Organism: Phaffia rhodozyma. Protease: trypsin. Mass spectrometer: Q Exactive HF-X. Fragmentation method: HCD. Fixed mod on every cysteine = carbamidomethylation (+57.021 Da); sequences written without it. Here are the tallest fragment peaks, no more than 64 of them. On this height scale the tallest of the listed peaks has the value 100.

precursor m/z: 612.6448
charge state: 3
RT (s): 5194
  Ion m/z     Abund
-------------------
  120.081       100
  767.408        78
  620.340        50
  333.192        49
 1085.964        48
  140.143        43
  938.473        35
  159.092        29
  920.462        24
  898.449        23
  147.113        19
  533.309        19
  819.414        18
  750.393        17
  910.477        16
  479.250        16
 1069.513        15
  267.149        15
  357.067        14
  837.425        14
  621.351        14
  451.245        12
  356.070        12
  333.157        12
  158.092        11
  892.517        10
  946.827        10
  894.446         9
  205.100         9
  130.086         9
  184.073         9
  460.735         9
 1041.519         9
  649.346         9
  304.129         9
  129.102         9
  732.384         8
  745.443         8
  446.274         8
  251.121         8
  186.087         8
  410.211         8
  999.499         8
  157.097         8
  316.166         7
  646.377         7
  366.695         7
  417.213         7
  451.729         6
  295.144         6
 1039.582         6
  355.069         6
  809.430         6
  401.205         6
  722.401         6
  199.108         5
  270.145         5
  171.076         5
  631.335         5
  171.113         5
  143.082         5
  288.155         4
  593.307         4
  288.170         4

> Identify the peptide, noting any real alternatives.
1. FFRPTTSTMFSSLWK [confident]

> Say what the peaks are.
120.081 is immonium F; 129.102 is y1-H2O; 130.086 is y1-NH3; 147.113 is y1; 159.092 is immonium W; 171.113 is PT-CO internal; 199.108 is PT internal; 267.149 is a2; 270.145 is SSL-H2O internal; 288.155 is SSL internal; 295.144 is b2; 316.166 is y2-NH3; 333.192 is y2; 366.695 is b6-H2O²⁺; 410.211 is b7-H2O²⁺; 446.274 is y3; 451.245 is b3; 460.735 is b8-H2O²⁺; 533.309 is y4; 620.340 is y5; 621.351 is a5; 631.335 is b5-H2O; 649.346 is b5; 722.401 is a6; 732.384 is b6-H2O; 750.393 is b6; 767.408 is y6; 809.430 is a7; 819.414 is b7-H2O; 837.425 is b7; 898.449 is y7; 910.477 is a8; 920.462 is b8-H2O; 938.473 is b8; 999.499 is y8; 1041.519 is a9; 1069.513 is b9

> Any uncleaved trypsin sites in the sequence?
None present.

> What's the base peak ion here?
The peak at m/z 120.081 is assigned to immonium F, which represents the immonium ion of phenylalanine.